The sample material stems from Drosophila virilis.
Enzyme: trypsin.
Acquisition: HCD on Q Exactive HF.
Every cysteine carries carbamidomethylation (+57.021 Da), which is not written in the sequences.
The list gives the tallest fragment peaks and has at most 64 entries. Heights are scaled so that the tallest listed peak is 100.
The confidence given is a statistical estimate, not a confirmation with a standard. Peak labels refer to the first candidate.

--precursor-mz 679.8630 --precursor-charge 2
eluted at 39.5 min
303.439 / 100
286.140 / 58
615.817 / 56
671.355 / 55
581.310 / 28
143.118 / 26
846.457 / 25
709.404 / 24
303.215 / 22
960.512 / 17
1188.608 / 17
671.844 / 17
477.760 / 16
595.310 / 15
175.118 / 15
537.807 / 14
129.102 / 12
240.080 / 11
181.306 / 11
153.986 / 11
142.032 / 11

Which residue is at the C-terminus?
It is lysine (K).

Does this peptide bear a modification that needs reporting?
None to report.

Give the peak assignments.
286.140 (b3); 671.355 (p-NH3++); 581.310 (y4); 143.118 (a2); 846.457 (y6); 709.404 (y5); 303.215 (y2); 960.512 (y7); 1188.608 (y9); 129.102 (y1-H2O)

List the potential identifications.
GIDINHKYDRK (confident)